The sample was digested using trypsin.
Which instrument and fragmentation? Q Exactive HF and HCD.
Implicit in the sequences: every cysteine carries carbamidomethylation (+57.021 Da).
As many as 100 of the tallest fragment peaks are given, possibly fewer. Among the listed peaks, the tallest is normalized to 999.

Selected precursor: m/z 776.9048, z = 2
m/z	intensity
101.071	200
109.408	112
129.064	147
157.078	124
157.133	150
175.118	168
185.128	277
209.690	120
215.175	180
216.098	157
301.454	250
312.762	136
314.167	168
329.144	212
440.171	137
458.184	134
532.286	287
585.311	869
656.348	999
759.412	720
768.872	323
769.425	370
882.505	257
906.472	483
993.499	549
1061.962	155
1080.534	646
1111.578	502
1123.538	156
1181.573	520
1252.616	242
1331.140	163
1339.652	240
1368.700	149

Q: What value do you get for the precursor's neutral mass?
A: Neutral mass: 1551.795 Da; formula: (m/z − 1.00728) × 2.

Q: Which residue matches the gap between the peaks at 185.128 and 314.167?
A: Gap of 129.039 observed, consistent with residue mass 129.043 for glutamate (E).

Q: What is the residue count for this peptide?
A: It contains 16 residues.

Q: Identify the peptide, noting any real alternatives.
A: LAEQGGDLIAPAGGQR 99%

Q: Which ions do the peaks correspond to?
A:
656.348,y7
585.311,y6
1111.578,y12
769.425,y8
185.128,b2
882.505,y9
329.144,int AEQ
101.071,Imm-Q
314.167,b3
175.118,y1
157.133,a2
1368.700,y14
Likely interfering peptide: QSSATSSFGGLGGGSVR, charge 2, m/z 777.88; its peaks: b2 216.098, y9 759.412, y10 906.472, y11 993.499, y12 1080.534, y14 1252.616, y15 1339.652